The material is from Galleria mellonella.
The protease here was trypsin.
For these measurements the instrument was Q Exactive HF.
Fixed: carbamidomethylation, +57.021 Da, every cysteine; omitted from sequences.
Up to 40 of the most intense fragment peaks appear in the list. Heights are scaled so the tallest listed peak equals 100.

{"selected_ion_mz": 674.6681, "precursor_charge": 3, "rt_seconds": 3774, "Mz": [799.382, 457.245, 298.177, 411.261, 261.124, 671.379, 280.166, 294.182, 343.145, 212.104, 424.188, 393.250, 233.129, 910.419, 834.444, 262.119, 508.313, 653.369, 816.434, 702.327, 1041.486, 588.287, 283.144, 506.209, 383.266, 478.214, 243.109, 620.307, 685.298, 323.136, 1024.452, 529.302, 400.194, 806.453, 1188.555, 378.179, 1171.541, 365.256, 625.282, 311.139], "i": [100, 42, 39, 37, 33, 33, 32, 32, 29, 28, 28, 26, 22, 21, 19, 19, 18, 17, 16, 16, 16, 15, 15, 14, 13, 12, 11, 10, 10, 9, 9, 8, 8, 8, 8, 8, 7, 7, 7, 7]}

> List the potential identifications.
PVTLPYYFNQPNMYFK
Probability: 99%

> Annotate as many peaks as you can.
[(212.104, "int PN"), (233.129, "int PY-CO"), (243.109, "int NQ"), (261.124, "int PY"), (262.119, "int FN"), (280.166, "b3-H2O+"), (283.144, "int YF-CO"), (294.182, "y2+"), (298.177, "b3+"), (311.139, "int YF"), (343.145, "int PNM"), (383.266, "a4+"), (393.250, "b4-H2O+"), (400.194, "y6++"), (411.261, "b4+"), (424.188, "int PYY"), (457.245, "y3+"), (506.209, "int PNMY"), (508.313, "b5+"), (588.287, "y4+"), (653.369, "b6-H2O+"), (671.379, "b6+"), (685.298, "y5-NH3+"), (702.327, "y5+"), (799.382, "y6+"), (816.434, "b7-H2O+"), (834.444, "b7+"), (910.419, "y7-NH3+"), (1024.452, "y8-NH3+"), (1041.486, "y8+"), (1188.555, "y9+")]

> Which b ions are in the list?
b3, b4, b5, b6 and b7.

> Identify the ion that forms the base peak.
Assignment for m/z 799.382: y6+, i.e. the last 6 residues (PNMYFK), charge 1+.

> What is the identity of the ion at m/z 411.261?
The ion b4+ gives the peak at m/z 411.261; it corresponds to the first 4 residues (PVTL), charge 1+.